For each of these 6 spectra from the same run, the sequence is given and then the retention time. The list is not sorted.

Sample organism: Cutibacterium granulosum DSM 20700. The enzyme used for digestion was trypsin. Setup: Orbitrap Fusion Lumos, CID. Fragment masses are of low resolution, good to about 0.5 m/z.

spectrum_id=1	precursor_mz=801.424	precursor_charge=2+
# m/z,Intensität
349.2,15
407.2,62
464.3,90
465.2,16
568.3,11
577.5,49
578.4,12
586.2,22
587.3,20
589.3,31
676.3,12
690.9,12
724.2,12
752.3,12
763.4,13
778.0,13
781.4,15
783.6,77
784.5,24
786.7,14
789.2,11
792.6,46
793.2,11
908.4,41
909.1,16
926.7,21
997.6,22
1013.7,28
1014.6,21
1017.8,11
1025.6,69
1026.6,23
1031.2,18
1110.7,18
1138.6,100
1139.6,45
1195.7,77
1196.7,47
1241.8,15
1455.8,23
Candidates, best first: {"GFRVEYSSVLGPYK": "almost certain"}
Annotated peaks: 407.2 is y3, 464.3 is y4, 465.2 is y4 isotope, 577.5 is y5, 578.4 is y5 isotope, 589.3 is b5, 676.3 is y6, 752.3 is b6, 763.4 is y7, 792.6 is precursor-H2O^2+, 908.4 is b8-H2O, 926.7 is b8, 997.6 is a9, 1013.7 is y9, 1014.6 is y9 isotope, 1025.6 is b9, 1026.6 is b9 isotope, 1110.7 is a10, 1138.6 is b10, 1139.6 is b10 isotope, 1195.7 is b11, 1196.7 is b11 isotope, 1241.8 is y11, 1455.8 is b13
RT (min): 47.9

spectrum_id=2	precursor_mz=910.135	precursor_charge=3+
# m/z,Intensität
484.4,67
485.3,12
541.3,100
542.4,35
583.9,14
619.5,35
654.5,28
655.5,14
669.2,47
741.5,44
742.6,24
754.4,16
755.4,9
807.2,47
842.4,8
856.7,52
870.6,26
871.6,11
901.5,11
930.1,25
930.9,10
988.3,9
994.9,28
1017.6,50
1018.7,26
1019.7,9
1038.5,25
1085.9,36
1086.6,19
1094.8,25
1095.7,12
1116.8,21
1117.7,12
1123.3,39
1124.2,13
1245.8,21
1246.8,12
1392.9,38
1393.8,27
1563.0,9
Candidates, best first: {"RNPGEAEFHQAVFEVFESLGPVLR": "almost certain"}
Annotated peaks: 484.4 is y4, 485.3 is y4 isotope, 541.3 is y5, 542.4 is y5 isotope, 583.9 is b10^2+, 619.5 is b11^2+, 654.5 is y6, 655.5 is y6 isotope, 669.2 is b12^2+, 741.5 is y7, 754.4 is b7, 755.4 is b7 isotope, 807.2 is b14^2+, 856.7 is b15^2+, 870.6 is y8, 871.6 is y8 isotope, 901.5 is b8, 930.1 is b16^2+, 988.3 is y17^2+, 994.9 is b17^2+, 1017.6 is y9, 1018.7 is y9 isotope, 1038.5 is b9, 1094.8 is b19^2+, 1116.8 is y10, 1117.7 is y10 isotope, 1123.3 is b20^2+, 1245.8 is y11, 1246.8 is y11 isotope, 1392.9 is y12, 1393.8 is y12 isotope, 1563.0 is y14
RT (min): 74.4

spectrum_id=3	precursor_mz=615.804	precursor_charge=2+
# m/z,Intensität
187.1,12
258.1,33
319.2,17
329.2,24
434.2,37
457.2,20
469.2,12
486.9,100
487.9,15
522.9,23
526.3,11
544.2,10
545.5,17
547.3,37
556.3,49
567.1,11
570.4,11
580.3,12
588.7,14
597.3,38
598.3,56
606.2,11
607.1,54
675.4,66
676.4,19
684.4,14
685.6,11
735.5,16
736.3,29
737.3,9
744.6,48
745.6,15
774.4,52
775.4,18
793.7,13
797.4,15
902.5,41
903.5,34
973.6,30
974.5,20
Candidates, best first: {"DAAAQVQLDDGK": "almost certain"}
Annotated peaks: 187.1 is b2, 258.1 is b3, 319.2 is y3, 329.2 is b4, 434.2 is y4, 457.2 is b5, 522.9 is y10^2+, 547.3 is y5, 556.3 is b6, 607.1 is precursor-H2O^2+, 675.4 is y6, 676.4 is y6 isotope, 684.4 is b7, 774.4 is y7, 775.4 is y7 isotope, 797.4 is b8, 902.5 is y8, 973.6 is y9, 974.5 is y9 isotope
RT (min): 27.1

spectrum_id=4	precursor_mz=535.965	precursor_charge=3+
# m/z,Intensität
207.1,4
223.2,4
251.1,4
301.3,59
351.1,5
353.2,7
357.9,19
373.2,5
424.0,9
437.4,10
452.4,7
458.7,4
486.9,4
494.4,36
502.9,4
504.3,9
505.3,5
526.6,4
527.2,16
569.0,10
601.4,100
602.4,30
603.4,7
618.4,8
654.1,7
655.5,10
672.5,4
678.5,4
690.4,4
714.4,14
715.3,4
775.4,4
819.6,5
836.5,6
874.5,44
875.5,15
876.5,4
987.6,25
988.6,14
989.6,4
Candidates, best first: {"EGIAVDHAVLPMVVR": "almost certain"}
Annotated peaks: 301.3 is y5^2+, 357.9 is y6^2+, 373.2 is y3, 452.4 is b5-H2O, 494.4 is b10-H2O^2+, 504.3 is y4, 569.0 is y10^2+, 601.4 is y5, 602.4 is y5 isotope, 618.4 is y11^2+, 654.1 is y12^2+, 714.4 is y6, 715.3 is y6 isotope, 775.4 is b8-H2O, 874.5 is b9-H2O, 875.5 is b9-H2O isotope, 987.6 is b10-H2O, 988.6 is b10-H2O isotope
RT (min): 53.3

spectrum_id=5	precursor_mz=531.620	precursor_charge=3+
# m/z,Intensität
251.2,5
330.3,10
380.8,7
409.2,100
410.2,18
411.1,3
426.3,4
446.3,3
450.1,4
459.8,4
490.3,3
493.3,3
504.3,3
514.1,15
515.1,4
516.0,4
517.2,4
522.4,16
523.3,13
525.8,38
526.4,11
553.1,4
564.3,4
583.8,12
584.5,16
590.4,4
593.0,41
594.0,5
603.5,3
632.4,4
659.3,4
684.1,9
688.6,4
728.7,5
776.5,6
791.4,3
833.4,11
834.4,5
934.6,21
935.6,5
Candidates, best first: {"HGVDIHTGTSVTGIAK": "almost certain"}
Annotated peaks: 330.3 is b6^2+, 409.2 is b4 or b8^2+, 504.3 is b5-H2O, 522.4 is b5, 525.8 is precursor-H2O^3+, 553.1 is b11^2+, 583.8 is y12-H2O^2+, 593.0 is y12^2+, 603.5 is b12^2+, 659.3 is b6, 688.6 is b14^2+, 776.5 is y8, 833.4 is y9, 834.4 is y9 isotope, 934.6 is y10, 935.6 is y10 isotope
RT (min): 24.8

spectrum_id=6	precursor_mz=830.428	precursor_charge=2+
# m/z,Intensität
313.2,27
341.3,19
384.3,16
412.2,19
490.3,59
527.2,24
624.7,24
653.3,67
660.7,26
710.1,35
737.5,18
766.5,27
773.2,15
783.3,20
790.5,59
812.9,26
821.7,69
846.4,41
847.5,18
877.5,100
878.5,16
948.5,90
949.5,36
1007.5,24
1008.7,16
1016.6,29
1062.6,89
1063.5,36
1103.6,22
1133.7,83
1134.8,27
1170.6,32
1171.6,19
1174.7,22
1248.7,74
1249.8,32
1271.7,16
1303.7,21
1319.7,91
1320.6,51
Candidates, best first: {"GALVADANASHYTLTR": "almost certain"}
Annotated peaks: 313.2 is a4, 341.3 is b4, 384.3 is a5, 412.2 is b5, 490.3 is y4, 527.2 is b6, 624.7 is y11^2+, 653.3 is y5, 660.7 is y12^2+, 710.1 is y13^2+, 766.5 is b9-NH3 or y14^2+, 783.3 is b9, 790.5 is y6, 821.7 is precursor-H2O^2+, 877.5 is y7, 878.5 is y7 isotope, 948.5 is y8, 949.5 is y8 isotope, 1007.5 is b11, 1062.6 is y9, 1063.5 is y9 isotope, 1133.7 is y10, 1134.8 is y10 isotope, 1170.6 is b12, 1171.6 is b12 isotope, 1248.7 is y11, 1249.8 is y11 isotope, 1271.7 is b13, 1319.7 is y12, 1320.6 is y12 isotope
RT (min): 34.4